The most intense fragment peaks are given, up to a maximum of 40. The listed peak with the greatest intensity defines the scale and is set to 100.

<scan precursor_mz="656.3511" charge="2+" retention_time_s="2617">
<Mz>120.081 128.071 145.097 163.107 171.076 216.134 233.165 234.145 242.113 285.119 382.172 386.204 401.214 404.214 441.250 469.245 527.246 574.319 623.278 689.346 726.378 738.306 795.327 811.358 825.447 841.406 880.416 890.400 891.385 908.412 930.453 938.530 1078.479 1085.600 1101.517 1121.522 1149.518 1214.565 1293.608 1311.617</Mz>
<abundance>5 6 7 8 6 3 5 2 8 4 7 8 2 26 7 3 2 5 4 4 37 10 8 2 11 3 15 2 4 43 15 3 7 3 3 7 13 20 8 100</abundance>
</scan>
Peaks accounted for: 401.214: y3 +PER; 726.378: y6 +PVE; 825.447: y7 +V; 938.530: y8 +I; 1085.600: y9 +F; 469.245: b4-H2O; 120.081: imm F
Sequence: EPFIVPVEPER, probability 99%
Chemical formula: C61H94N14O18; Share of listed intensity explained: 15%; Cleavages seen: 5 of 10; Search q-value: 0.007; Observed mass: 1310.688 Da; Order not shown by the fragments: E1-P2, P6-E8, P9-R11

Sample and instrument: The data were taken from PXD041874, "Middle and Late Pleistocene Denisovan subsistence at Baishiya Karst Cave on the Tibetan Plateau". Conditions of this sample: material: bone; setting: modern reference specimen. Proteins were digested with trypsin. These spectra were measured on Orbitrap Exploris 480.